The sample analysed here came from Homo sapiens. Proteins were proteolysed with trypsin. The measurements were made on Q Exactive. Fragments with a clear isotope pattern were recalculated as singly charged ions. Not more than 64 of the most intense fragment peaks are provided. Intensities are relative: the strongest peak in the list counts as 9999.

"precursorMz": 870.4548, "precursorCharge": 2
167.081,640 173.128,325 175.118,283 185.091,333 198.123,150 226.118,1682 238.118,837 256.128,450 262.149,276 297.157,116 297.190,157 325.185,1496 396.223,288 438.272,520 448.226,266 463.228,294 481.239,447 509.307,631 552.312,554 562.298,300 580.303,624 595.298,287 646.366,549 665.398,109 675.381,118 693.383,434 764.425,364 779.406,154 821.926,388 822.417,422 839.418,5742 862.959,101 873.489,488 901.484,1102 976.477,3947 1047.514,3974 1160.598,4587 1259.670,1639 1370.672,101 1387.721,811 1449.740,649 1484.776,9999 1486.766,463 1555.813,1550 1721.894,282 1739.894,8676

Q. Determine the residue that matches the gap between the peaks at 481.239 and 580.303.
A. Observed 99.064, residue mass 99.068, matched to valine (V).

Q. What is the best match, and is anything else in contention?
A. PSAPQVLAHPFFWSR
Reliability: firm
Alternative assignments: none

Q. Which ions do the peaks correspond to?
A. {"167.081": "b2-H2O", "175.118": "y1", "185.091": "b2", "198.123": "PQ-CO internal", "226.118": "PQ internal", "238.118": "b3-H2O", "256.128": "b3", "262.149": "y2", "297.157": "APQ internal", "325.185": "PQV internal", "396.223": "APQV internal", "438.272": "PQVL internal", "448.226": "y3", "463.228": "b5-H2O", "481.239": "b5", "509.307": "PQVLA internal", "552.312": "a6", "562.298": "b6-H2O", "580.303": "b6", "595.298": "y4", "646.366": "PQVLAH internal", "665.398": "a7", "675.381": "b7-H2O", "693.383": "b7", "764.425": "b8", "821.926": "y14^2", "839.418": "y6", "873.489": "a9", "901.484": "b9", "976.477": "y7", "1047.514": "y8", "1160.598": "y9", "1259.670": "y10", "1387.721": "y11", "1484.776": "y12", "1555.813": "y13", "1739.894": "precursor"}

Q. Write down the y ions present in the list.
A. y1, y2, y3, y4, y6, y7, y8, y9, y10, y11, y12, y13 and y14.

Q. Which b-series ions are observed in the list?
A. b2, b3, b5, b6, b7, b8 and b9.

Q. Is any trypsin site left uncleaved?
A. There are none.

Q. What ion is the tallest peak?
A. The annotation at m/z 1484.776 is y12, which stands for the last 12 residues (PQVLAHPFFWSR), charge 1+.